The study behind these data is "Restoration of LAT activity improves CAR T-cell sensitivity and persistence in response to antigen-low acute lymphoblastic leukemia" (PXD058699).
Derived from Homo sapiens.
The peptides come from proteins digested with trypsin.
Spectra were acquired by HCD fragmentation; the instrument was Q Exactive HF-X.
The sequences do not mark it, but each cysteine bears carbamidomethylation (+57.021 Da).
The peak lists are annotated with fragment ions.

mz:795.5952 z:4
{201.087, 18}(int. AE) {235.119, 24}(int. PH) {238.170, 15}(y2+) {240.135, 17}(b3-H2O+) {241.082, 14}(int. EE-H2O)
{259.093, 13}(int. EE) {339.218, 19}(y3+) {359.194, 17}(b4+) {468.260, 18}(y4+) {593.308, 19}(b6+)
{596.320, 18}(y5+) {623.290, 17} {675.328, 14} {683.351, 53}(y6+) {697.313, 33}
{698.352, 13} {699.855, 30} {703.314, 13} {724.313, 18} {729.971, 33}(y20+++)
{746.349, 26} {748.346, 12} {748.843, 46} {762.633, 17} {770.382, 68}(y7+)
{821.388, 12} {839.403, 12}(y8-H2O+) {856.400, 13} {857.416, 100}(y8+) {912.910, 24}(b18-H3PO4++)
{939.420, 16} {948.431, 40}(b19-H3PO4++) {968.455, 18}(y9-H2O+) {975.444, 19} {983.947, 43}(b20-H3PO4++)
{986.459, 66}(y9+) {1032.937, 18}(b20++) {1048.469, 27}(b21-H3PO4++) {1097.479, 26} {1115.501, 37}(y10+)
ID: GSLTPHPAACDK[Label:2H(4)]DGQTDS[Phospho]AAEESSSQETSK[Label:2H(4)]
Reliability: about even, 45%
Lower-ranked matches: GSLTPHPAACDK[Label:2H(4)]DGQT[Phospho]DSAAEESSSQETSK[Label:2H(4)], about even, 40%
These differ only in where the modification sits.
Protein match: Peregrin (BRPF1, P55201)
Location: 843-872
Organism: Homo sapiens
Observed mass: 3178.352 Da